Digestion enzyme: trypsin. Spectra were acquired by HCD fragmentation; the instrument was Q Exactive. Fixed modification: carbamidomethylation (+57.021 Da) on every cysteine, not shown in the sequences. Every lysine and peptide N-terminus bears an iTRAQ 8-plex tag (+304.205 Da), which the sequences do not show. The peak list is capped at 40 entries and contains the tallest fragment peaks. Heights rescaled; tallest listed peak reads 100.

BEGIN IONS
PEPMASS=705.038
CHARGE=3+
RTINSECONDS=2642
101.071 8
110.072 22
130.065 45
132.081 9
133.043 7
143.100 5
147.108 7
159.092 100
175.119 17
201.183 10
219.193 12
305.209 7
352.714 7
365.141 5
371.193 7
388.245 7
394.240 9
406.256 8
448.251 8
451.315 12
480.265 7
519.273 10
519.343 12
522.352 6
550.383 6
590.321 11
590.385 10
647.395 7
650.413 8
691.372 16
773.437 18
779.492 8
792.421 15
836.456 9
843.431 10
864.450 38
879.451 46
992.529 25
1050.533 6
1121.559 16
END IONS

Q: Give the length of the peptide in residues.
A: Residues: 18.

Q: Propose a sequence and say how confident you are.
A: TIAGGCWAISTTAAATTR, 0.99

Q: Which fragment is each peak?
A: {"imm(C(cam))": 133.043, "imm(W)": 159.092, "y1": 175.119, "b1": 406.256, "y4": 448.251, "b2": 519.343, "y6": 590.321, "b3": 590.385, "b4": 647.395, "y7": 691.372, "y8": 792.421, "a6": 836.456, "b6": 864.450, "y9": 879.451, "y10": 992.529, "b7": 1050.533, "b8": 1121.559}

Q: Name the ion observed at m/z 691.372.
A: For m/z 691.372, the assignment is y7: the last 7 residues (TAAATTR), charge 1+.